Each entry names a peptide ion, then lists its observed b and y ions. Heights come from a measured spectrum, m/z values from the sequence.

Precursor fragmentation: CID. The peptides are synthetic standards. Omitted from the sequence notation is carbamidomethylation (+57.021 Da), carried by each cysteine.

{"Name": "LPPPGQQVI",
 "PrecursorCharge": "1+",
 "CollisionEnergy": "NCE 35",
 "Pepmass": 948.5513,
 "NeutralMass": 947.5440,
 "peaks": {"835.4672": [202, "y8"], "817.4567": [168, "b8"], "738.4145": [999, "y7"], "718.3882": [45, "b7"], "641.3617": [40, "y6"], "590.3297": [34, "b6"], "544.3090": [1, "y5"], "487.2875": [1, "y4"], "462.2711": [3, "b5"], "405.2496": [1, "b4"], "359.2289": [1, "y3"], "308.1969": [2, "b3"]}}

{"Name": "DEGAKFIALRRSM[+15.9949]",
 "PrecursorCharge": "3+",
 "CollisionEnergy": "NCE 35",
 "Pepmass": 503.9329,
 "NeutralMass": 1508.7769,
 "peaks": {"1137.6561": [1, "y9"], "1101.6051": [1, "b10"], "945.5040": [1, "b9"], "862.4927": [2, "y7"], "832.4199": [8, "b8"], "761.3828": [14, "b7"], "749.4087": [2, "y6"], "697.8823": [56, "y12++"], "678.3716": [5, "y5"], "672.8727": [49, "b12++"], "648.2988": [251, "b6"], "633.3610": [999, "y11++"], "629.3568": [23, "b11++"], "604.8502": [123, "y10++"], "569.3317": [273, "y9++"], "565.2875": [16, "y4"], "551.3062": [28, "b10++"], "505.2842": [34, "y8++"], "473.2556": [202, "b9++"], "431.7500": [142, "y7++"], "416.7136": [162, "b8++"], "409.1864": [25, "y3"], "375.2080": [33, "y6++"], "373.1354": [65, "b4"], "339.6894": [11, "y5++"], "324.6530": [2, "b6++"], "302.0983": [110, "b3"], "283.1474": [4, "y4++"], "253.0853": [11, "y2"], "251.1188": [5, "b5++"], "245.0768": [153, "b2"], "205.0968": [2, "y3++"], "166.0532": [11, "y1"]}}

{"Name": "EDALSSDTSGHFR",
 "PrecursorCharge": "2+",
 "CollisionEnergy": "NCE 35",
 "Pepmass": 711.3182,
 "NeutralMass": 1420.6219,
 "peaks": {"1292.5865": [1, "y12"], "1247.5175": [49, "b12"], "1177.5596": [22, "y11"], "1106.5225": [104, "y10"], "1100.4491": [92, "b11"], "993.4385": [999, "y9"], "963.3901": [9, "b10"], "906.4064": [561, "y8"], "906.3687": [561, "b9"], "819.3744": [277, "y7"], "819.3367": [277, "b8"], "718.2890": [23, "b7"], "704.3475": [238, "y6"], "646.7969": [68, "y12++"], "624.2624": [1, "b12++"], "603.2997": [196, "y5"], "603.2620": [196, "b6"], "589.2834": [495, "y11++"], "553.7649": [171, "y10++"], "516.2678": [209, "y4"], "516.2300": [209, "b5"], "497.2229": [153, "y9++"], "459.2463": [65, "y3"], "453.7068": [34, "y8++"], "429.1980": [43, "b4"], "410.1908": [8, "y7++"], "352.6774": [6, "y6++"], "322.1874": [108, "y2"], "316.1139": [139, "b3"], "245.0768": [33, "b2"]}}

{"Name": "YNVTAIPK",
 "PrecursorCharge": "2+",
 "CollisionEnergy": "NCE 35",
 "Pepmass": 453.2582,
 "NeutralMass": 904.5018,
 "peaks": {"759.4036": [20, "b7"], "742.4457": [143, "y7"], "662.3508": [227, "b6"], "628.4028": [999, "y6"], "549.2667": [43, "b5"], "529.3344": [623, "y5"], "478.2296": [37, "b4"], "428.2867": [142, "y4"], "377.1819": [267, "b3"], "371.7265": [5, "y7++"], "357.2496": [86, "y3"], "314.7050": [16, "y6++"], "278.1135": [769, "b2"], "265.1708": [1, "y5++"], "244.1656": [457, "y2"], "147.1128": [40, "y1"]}}

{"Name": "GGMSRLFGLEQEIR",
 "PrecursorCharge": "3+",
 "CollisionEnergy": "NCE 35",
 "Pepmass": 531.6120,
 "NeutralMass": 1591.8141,
 "peaks": {"1104.6047": [1, "y9"], "1048.5244": [34, "b10"], "991.5208": [16, "y8"], "919.4818": [132, "b9"], "844.4523": [242, "y7"], "806.3978": [112, "b8"], "787.4308": [50, "y6"], "749.3763": [227, "b7"], "739.8928": [149, "y12++"], "709.8585": [155, "b13++"], "674.3726": [999, "y11++"], "674.3468": [999, "y5"], "653.3165": [173, "b12++"], "630.8566": [62, "y10++"], "602.3079": [264, "b6"], "588.7952": [107, "b11++"], "552.8060": [136, "y9++"], "545.3042": [638, "y4"], "496.2640": [122, "y8++"], "489.2238": [80, "b5"], "460.2446": [519, "b9++"], "422.7298": [140, "y7++"], "417.2456": [207, "y3"], "403.7025": [67, "b8++"], "394.2191": [132, "y6++"], "375.1918": [169, "b7++"], "337.6770": [123, "y5++"], "333.1227": [14, "b4"], "301.6576": [33, "b6++"], "288.2030": [242, "y2"], "273.1557": [46, "y4++"], "246.0907": [14, "b3"], "245.1156": [20, "b5++"], "209.1264": [1, "y3++"], "175.1190": [108, "y1"]}}

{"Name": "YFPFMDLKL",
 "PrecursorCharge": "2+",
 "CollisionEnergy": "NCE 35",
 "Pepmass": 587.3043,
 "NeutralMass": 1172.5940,
 "peaks": {"1042.5066": [126, "b8"], "1010.5380": [5, "y8"], "914.4117": [84, "b7"], "863.4695": [999, "y7"], "801.3276": [50, "b6"], "766.4167": [23, "y6"], "686.3007": [35, "b5"], "619.3484": [42, "y5"], "555.2602": [131, "b4"], "521.7570": [864, "b8++"], "505.7726": [73, "y8++"], "488.3079": [62, "y4"], "432.2384": [503, "y7++"], "408.1918": [15, "b3"], "373.2809": [70, "y3"], "311.1390": [251, "b2"], "310.1778": [8, "y5++"], "260.1969": [12, "y2"]}}

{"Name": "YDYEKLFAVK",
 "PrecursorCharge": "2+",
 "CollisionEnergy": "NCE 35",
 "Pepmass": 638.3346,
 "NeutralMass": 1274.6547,
 "peaks": {"1129.5564": [300, "b9"], "1112.5986": [42, "y9"], "1030.4880": [158, "b8"], "997.5717": [292, "y8"], "959.4509": [72, "b7"], "834.5084": [238, "y7"], "812.3825": [116, "b6"], "705.4658": [380, "y6"], "699.2985": [30, "b5"], "577.3708": [267, "y5"], "571.2035": [112, "b4"], "565.2819": [2, "b9++"], "556.8030": [244, "y9++"], "515.7477": [3, "b8++"], "499.2895": [999, "y8++"], "480.2291": [2, "b7++"], "464.2867": [195, "y4"], "442.1609": [73, "b3"], "417.7578": [5, "y7++"], "353.2365": [8, "y6++"], "350.1529": [1, "b5++"], "317.2183": [75, "y3"], "279.0975": [122, "b2"], "246.1812": [56, "y2"]}}

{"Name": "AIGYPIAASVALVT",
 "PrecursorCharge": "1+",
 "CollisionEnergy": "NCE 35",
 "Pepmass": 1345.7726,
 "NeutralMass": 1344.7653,
 "peaks": {"1274.7355": [5, "y13"], "1226.7144": [999, "b13"], "1161.6514": [83, "y12"], "1127.6459": [461, "b12"], "1104.6299": [28, "y11"], "1014.5618": [220, "b11"], "943.5247": [253, "b10"], "941.5666": [195, "y10"], "844.5139": [48, "y9"], "844.4564": [48, "b9"], "757.4243": [82, "b8"], "731.4298": [46, "y8"], "686.3872": [61, "b7"], "660.3926": [62, "y7"], "615.3501": [18, "b6"], "589.3555": [4, "y6"], "502.3235": [24, "y5"], "502.2660": [24, "b5"]}}

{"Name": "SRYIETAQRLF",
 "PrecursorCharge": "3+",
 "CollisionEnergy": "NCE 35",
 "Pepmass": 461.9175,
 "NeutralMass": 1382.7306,
 "peaks": {"949.4738": [1, "b8"], "864.4574": [5, "y7"], "821.4152": [28, "b7"], "750.3781": [70, "b6"], "735.4148": [118, "y6"], "649.3304": [196, "b5"], "648.8566": [5, "y10++"], "634.3671": [150, "y5"], "609.8331": [502, "b10++"], "563.3300": [999, "y4"], "520.2878": [133, "b4"], "489.2744": [6, "y8++"], "475.2405": [86, "b8++"], "435.2714": [217, "y3"], "432.7323": [14, "y7++"], "407.2037": [71, "b3"], "317.6872": [4, "y5++"], "279.1703": [43, "y2"], "260.6476": [8, "b4++"], "244.1404": [15, "b2"], "218.1394": [2, "y3++"], "204.1055": [1, "b3++"], "166.0863": [121, "y1"]}}

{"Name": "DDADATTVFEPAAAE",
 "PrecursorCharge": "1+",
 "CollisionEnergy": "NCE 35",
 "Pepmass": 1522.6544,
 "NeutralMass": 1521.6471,
 "peaks": {"1407.6274": [21, "y14"], "1375.6012": [302, "b14"], "1304.5641": [293, "b13"], "1292.6005": [60, "y13"], "1233.5270": [91, "b12"], "1106.5364": [34, "y11"], "1065.4371": [999, "b10"], "1035.4993": [113, "y10"], "936.3945": [251, "b9"], "934.4517": [130, "y9"], "833.4039": [155, "y8"], "789.3261": [306, "b8"], "734.3356": [793, "y7"], "690.2577": [53, "b7"], "589.2100": [93, "b6"], "587.2672": [403, "y6"], "488.1623": [64, "b5"], "458.2245": [398, "y5"]}}

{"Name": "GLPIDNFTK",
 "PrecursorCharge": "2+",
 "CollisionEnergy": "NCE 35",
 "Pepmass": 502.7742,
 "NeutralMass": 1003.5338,
 "peaks": {"858.4356": [4, "b8"], "834.4356": [80, "y7"], "757.3879": [2, "b7"], "737.3828": [9, "y6"], "624.2988": [11, "y5"], "610.3195": [2, "b6"], "509.2718": [5, "y4"], "496.2766": [3, "b5"], "474.2635": [3, "y8++"], "417.7214": [999, "y7++"], "395.2289": [1, "y3"], "381.2496": [6, "b4"], "369.1951": [1, "y6++"], "268.1656": [5, "b3"], "255.1396": [3, "y4++"], "248.1605": [1, "y2"], "171.1128": [9, "b2"], "147.1128": [1, "y1"]}}